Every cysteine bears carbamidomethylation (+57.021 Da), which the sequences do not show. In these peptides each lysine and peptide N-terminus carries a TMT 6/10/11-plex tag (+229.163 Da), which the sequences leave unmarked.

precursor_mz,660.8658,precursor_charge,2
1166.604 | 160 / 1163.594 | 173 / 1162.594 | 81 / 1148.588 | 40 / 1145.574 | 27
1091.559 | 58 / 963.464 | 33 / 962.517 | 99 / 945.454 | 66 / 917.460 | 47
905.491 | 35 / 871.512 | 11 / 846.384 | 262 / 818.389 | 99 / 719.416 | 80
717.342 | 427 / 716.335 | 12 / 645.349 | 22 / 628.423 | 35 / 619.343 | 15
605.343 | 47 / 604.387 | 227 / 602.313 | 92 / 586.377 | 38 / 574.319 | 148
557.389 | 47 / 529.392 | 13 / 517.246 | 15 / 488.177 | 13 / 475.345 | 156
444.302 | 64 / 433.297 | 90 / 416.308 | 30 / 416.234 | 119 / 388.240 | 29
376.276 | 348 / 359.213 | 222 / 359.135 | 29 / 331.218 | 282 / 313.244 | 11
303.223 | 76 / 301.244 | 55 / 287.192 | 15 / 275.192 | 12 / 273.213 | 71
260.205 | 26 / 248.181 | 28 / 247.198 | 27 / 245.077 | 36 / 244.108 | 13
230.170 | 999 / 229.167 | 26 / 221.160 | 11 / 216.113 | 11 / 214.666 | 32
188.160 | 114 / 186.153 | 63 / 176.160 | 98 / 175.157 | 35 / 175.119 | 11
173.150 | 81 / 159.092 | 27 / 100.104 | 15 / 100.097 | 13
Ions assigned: 376.276 y1, 475.345 y2, 604.387 y3, 719.416 y4, 905.491 y5, 962.517 y6, 359.213 b1, 416.234 b2, 602.313 b3, 717.342 b4, 846.384 b5, 945.454 b6, 586.377 y3-H2O, 331.218 a1, 388.240 a2, 574.319 a3, 818.389 a5, 917.460 a6, 216.113 internal GW-CO, 244.108 internal GW, 245.077 internal DE, 359.135 internal GWD, 488.177 internal GWDE, 159.092 imm. W, 230.170 tag ion
Potential peptides:
1) EGWDEVK (99%)
PTMs: only the fixed ones
Share of listed intensity explained: 69%
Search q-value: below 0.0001
Protein: Nebulin (Neb, A0A571BF58)
Protein's organism: Mus musculus
Precursor neutral mass: 1319.717 Da
Order taken from the database: none

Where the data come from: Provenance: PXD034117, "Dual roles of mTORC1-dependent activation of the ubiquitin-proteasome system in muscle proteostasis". Material from Mus musculus was analysed. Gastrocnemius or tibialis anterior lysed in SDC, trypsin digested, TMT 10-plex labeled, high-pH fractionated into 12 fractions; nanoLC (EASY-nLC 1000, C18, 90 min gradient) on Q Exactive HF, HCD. Experimental condition: material: skeletal muscle. Digestion was done with trypsin. Measurements were performed with Q Exactive HF as the instrument.